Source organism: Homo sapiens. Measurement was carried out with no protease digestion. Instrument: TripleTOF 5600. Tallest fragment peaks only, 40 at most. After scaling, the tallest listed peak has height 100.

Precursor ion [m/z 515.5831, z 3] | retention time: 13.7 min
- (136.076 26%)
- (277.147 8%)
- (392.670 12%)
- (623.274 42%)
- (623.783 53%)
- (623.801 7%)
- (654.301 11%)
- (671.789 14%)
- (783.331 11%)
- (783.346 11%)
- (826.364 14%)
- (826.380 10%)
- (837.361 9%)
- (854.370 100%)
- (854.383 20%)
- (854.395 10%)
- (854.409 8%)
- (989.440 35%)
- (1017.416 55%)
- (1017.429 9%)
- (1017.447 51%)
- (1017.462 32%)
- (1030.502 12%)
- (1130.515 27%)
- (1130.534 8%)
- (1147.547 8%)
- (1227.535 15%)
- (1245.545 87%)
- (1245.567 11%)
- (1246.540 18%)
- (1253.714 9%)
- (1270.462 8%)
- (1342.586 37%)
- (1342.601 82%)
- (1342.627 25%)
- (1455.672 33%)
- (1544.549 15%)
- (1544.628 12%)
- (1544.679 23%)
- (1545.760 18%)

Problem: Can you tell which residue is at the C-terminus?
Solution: A (alanine).

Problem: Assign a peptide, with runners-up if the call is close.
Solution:
1. SRHGSEEAYIDPIA, probability 0.99

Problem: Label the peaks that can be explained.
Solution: 854.370 is b8 | 1245.545 is b11 | 1342.601 is b12 | 1017.447 is b9 | 623.274 is b11 2+ | 989.440 is a9 | 1455.672 is b13 | 1130.515 is b10 | 136.076 is imm(Y) | 1246.540 is b11 iso1 | 1227.535 is b11-H2O | 671.789 is b12 2+ | 783.331 is b7 | 654.301 is b6 | 826.380 is a8

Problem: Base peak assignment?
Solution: mz=854.370; ion=b8; description=the first 8 residues (SRHGSEEA), charge 1+

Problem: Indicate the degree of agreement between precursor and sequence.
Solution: Theoretical m/z = 515.5828, thus error = +0.5 ppm.

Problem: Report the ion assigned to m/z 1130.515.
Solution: The signal at m/z 1130.515 is annotated b10: the first 10 residues (SRHGSEEAYI), charge 1+.

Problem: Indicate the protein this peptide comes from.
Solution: Linker for activation of T-cells family member 2 (LAT2, Q9GZY6), residues 102 to 115.